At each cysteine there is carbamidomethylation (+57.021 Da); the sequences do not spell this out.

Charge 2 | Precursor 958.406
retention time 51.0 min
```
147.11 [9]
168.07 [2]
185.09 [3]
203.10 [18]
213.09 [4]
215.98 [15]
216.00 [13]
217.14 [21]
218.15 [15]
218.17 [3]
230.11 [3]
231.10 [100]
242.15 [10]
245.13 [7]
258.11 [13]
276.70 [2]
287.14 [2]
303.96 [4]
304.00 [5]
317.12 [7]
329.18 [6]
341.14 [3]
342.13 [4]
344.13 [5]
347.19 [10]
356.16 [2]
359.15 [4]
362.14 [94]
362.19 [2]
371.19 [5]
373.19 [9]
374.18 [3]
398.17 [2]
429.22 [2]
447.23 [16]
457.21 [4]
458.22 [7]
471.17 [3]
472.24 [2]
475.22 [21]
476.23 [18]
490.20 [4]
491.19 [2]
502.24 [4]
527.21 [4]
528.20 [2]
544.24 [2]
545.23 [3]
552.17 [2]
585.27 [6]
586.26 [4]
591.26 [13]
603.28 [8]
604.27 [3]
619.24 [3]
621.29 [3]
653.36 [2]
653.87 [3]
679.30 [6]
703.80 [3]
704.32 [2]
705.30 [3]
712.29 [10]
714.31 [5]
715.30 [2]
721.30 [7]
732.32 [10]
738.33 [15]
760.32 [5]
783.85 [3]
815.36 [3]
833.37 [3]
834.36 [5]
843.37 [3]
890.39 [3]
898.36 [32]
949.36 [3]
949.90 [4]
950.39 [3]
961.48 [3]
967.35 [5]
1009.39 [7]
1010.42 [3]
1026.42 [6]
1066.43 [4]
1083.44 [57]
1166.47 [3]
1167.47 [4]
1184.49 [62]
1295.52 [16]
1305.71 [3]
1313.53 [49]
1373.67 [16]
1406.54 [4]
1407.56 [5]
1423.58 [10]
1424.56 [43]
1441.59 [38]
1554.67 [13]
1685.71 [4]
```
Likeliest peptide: TEMIQETGQCFDEEAK
Certainty: 99%
Also possible: none close
Modified residues: only the fixed ones | Chemical formula: C78H122N20O32S2 | Intensity explained: 83% | Cleavages seen: 14 of 15 | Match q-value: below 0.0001 | Species: Bos taurus | Neutral mass: 1914.797 Da | Order taken from the database: T1-E2
Ion assignments: 147.11 [y1] | 218.15 [y2] | 347.19 [y3] | 476.23 [y4] | 591.26 [y5] | 738.33 [y6] | 898.36 [y7] | 1026.42 [y8] | 1083.44 [y9] | 1184.49 [y10] | 1313.53 [y11] | 1441.59 [y12] | 721.30 [y12++] | 1554.67 [y13] | 1685.71 [y14] | 843.37 [y14++] | 231.10 [b2] | 362.14 [b3] | 475.22 [b4] | 603.28 [b5] | 732.32 [b6] | 833.37 [b7] | 890.39 [b8] | 329.18 [y3-H2O] | 458.22 [y4-H2O] | 1009.39 [y8-NH3] | 1066.43 [y9-NH3] | 1166.47 [y10-H2O] | 1167.47 [y10-NH3] | 1295.52 [y11-H2O] | 1424.56 [y12-NH3] | 712.29 [y12-H2O++] | 834.36 [y14-H2O++] | 213.09 [b2-H2O] | 344.13 [b3-H2O] | 457.21 [b4-H2O] | 585.27 [b5-H2O] | 586.26 [b5-NH3] | 714.31 [b6-H2O] | 715.30 [b6-NH3] | 815.36 [b7-H2O] | 203.10 [a2] | 447.23 [a4] | 949.90 [precursor-NH3++] | 217.14 [internal-MI-CO] | 230.11 [internal-QE-CO] | 242.15 [internal-IQ] | 245.13 [internal-MI] | 258.11 [internal-QE] | 287.14 [internal-TGQ] | 341.14 [internal-QET-H2O] | 356.16 [internal-EMI-H2O] | 359.15 [internal-QET] | 371.19 [internal-IQE] | 373.19 [internal-MIQ] | 374.18 [internal-EMI] | 472.24 [internal-IQET] | 502.24 [internal-EMIQ]

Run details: The sample is from Bos taurus. Conditions of this sample: material: testes parenchyma. Protease: trypsin. Acquired on Q Exactive with HCD.